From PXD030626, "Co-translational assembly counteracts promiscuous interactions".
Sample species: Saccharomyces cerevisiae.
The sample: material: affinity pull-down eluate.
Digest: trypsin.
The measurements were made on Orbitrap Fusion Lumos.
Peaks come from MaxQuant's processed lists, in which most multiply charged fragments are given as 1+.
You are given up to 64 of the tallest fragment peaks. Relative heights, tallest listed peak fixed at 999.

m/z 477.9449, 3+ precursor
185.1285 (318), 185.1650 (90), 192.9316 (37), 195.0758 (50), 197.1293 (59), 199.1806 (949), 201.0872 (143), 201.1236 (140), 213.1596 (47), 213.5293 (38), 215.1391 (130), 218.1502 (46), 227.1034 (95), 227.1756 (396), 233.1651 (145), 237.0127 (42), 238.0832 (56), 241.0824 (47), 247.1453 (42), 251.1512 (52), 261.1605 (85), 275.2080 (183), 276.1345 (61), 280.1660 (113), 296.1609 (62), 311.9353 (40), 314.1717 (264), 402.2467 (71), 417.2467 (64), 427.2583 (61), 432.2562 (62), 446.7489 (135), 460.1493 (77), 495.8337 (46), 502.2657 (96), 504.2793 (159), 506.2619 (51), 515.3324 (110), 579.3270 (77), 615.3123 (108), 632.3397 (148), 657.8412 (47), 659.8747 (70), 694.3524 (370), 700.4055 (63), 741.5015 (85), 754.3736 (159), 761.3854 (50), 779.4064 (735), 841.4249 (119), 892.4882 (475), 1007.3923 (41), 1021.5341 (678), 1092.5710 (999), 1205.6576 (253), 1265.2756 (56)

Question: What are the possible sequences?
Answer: LLIAELFQNDKK
Confidence: almost certain

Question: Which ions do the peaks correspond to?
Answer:
int(IA) 185.1285
a2 199.1806
int(AE) 201.0872
b2 227.1756
int(LF-CO) 233.1651
int(LF) 261.1605
y2 275.2080
int(FQ) 276.1345
int(IAE-H2O) 296.1609
int(IAE) 314.1717
int(LIAE) 427.2583
y7(2+) 446.7489
y8-H2O(2+) 502.2657
y4 504.2793
y5-NH3 615.3123
y5 632.3397
y11(2+) 659.8747
y6 779.4064
y7 892.4882
y8 1021.5341
y9 1092.5710
y10 1205.6576

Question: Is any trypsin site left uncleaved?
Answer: Yes, 1: after K11.

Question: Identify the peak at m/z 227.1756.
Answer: The ion observed at m/z 227.1756 is b2. It represents the first 2 residues (LL), charge 1+.

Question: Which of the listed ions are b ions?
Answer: b2.